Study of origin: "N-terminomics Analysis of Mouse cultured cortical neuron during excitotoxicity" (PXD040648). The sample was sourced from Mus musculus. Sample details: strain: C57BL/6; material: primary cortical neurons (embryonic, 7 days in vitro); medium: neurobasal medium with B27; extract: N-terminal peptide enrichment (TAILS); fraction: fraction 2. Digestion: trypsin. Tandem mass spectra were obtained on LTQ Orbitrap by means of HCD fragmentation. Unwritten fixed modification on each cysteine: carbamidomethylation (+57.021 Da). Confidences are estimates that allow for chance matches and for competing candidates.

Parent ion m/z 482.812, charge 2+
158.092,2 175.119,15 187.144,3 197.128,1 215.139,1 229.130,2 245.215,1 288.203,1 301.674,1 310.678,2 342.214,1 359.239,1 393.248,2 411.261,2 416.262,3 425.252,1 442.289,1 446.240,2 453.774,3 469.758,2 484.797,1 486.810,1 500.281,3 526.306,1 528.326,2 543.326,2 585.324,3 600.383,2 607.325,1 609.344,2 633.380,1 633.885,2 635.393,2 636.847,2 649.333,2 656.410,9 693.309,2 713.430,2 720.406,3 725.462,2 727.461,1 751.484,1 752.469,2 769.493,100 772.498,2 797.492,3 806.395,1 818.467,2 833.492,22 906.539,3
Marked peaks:
158.092  y1-NH3
175.119  y1
229.130  y2-NH3
245.215  b2
342.214  y3-NH3
359.239  y3
543.326  y5-CH4SO
607.325  y5
656.410  y6-CH4SO
720.406  y6
769.493  y7-CH4SO
772.498  b7-H2O
833.492  y7
Candidates, best first:
1. (me2+4)-VLLTM(ox)IAR: highly likely
Modifications: a deuterated dimethyl label on the N-terminus and oxidation on M5; Elemental formula: C43H77[2H]4N11O11S; Share of listed intensity explained: 71%; Bond coverage: 5 of 7; Residues whose order the peaks leave open: T4-M5, I6-A7